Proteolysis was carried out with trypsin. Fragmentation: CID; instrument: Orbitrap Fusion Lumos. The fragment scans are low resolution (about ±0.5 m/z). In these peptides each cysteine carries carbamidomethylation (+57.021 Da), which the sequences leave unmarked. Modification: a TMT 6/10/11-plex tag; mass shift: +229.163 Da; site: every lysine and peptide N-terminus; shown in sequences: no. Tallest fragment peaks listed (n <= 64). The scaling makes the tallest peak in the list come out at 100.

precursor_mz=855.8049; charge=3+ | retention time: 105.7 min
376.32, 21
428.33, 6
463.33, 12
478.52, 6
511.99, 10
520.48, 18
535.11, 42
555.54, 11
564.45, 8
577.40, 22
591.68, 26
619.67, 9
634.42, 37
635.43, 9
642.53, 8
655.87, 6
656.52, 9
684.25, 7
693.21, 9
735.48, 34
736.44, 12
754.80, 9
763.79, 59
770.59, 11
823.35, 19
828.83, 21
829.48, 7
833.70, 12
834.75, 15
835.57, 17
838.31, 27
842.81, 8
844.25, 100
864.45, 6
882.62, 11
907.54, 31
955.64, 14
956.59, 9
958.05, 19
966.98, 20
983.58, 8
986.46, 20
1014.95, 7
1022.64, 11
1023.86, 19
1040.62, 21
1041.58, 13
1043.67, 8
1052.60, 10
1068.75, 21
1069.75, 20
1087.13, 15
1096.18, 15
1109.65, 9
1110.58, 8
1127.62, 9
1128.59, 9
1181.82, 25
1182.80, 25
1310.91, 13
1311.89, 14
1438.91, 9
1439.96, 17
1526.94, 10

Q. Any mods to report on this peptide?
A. Yes. The peptide carries the following: oxidation on M15.

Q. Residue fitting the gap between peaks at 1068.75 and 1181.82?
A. The spacing comes out at 113.07. That corresponds to leucine or isoleucine (L/I), residue mass 113.08.

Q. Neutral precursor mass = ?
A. 2564.393 Da, which is the difference m/z − 1.00728 multiplied by 3.

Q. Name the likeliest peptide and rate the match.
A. VVTLQGQIIEQSGTM(+15.99)TGGGSK
Estimated confidence: 99%

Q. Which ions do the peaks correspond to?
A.
376.32: y(1)
428.33: b(2)
463.33: y(2)
478.52: b(7)++
520.48: y(3)
535.11: b(8)++
564.45: y(10)++
577.40: y(4)
634.42: y(5)
635.43: y(5) iso1
642.53: b(4)
655.87: b(10)++
693.21: y(12)++
735.48: y(6)
736.44: y(6) iso1
763.79: b(12)++
770.59: b(5)
833.70: b(14)-H2O++
842.81: b(14)++
864.45: y(7)-H2O
882.62: y(7)
955.64: b(7)
956.59: b(7) iso1
983.58: y(8)
1022.64: y(9)-H2O
1023.86: b(18)++
1040.62: y(9)
1041.58: y(9) iso1
1068.75: b(8)
1109.65: y(10)-H2O
1127.62: y(10)
1181.82: b(9)
1310.91: b(10)
1438.91: b(11)